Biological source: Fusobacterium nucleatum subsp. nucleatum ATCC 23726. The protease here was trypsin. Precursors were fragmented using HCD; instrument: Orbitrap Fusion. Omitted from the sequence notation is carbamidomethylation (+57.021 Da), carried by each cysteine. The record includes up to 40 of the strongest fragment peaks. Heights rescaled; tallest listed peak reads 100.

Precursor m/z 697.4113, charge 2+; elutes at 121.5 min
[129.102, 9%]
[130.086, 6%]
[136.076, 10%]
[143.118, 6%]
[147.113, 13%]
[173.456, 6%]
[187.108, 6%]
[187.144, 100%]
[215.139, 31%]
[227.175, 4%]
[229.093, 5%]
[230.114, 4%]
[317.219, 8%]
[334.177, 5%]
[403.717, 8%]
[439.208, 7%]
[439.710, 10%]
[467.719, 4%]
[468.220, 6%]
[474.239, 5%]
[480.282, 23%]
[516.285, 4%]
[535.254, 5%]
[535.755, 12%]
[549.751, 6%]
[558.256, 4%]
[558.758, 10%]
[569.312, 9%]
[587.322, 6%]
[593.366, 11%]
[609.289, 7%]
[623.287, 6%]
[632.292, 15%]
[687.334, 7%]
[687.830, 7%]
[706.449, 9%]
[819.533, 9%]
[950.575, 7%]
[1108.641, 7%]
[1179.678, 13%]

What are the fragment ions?
y1-H2O+ (129.102), y1-NH3+ (130.086), immonium Y (136.076), y1+ (147.113), a2+ (187.144), b2+ (215.139), LL internal (227.175), AGT internal (230.114), y3+ (317.219), IYG internal (334.177), y4+ (480.282), y5+ (593.366), y6+ (706.449), y7+ (819.533), y8+ (950.575), y10+ (1108.641), y11+ (1179.678)

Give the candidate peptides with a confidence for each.
TLAGTMLLIYGIK [very high]

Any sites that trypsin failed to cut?
Missed sites: 0.

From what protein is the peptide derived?
Uncharacterized protein (HMPREF0397_1121, D5RD36), residues 126 to 138.